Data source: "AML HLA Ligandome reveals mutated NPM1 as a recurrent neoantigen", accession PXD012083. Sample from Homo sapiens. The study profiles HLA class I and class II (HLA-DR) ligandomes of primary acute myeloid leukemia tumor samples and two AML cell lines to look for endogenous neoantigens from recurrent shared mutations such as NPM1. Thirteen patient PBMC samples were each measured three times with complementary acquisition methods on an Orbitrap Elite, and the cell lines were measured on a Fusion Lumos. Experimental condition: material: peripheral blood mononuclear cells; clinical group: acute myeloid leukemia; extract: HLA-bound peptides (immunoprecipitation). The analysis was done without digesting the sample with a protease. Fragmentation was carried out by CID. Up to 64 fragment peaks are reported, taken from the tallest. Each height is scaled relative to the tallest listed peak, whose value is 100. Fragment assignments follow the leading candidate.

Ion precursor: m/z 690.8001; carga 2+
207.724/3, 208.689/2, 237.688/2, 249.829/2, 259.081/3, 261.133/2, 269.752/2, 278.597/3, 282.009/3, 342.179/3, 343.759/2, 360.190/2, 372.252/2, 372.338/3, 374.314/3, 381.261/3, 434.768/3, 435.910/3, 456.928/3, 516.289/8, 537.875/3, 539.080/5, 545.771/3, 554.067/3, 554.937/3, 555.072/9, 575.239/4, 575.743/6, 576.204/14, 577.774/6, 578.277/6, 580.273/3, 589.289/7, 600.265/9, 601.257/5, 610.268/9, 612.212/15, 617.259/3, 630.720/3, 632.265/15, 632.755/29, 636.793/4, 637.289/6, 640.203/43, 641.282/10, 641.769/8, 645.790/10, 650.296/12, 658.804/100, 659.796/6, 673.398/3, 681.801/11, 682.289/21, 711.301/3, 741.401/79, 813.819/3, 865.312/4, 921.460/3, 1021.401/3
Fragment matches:
y3 360.19
y4 516.29
y6 741.40
y9^2+ 577.77
b5 640.20
b7 865.31
b8 1021.40
b9^2+ 575.24
b10^2+ 632.27
y3-H2O 342.18
y9-CH4SO^2+ 545.77
b5-CH4SO 576.20
a5 612.21
parent-CH4SO^2+ 658.80
parent-H2O^2+ 681.80
parent-NH3^2+ 682.29
b9^2+ isotope 575.74
y9^2+ isotope 578.28
Match: [-17.0265]-QDM[+15.9949]EHPQRQNV
Estimated confidence: 98%
PTMs: cyclisation to pyroglutamate on the N-terminus and oxidation on M3
Protein match: Zyxin (ZYX, Q15942)
Species: Homo sapiens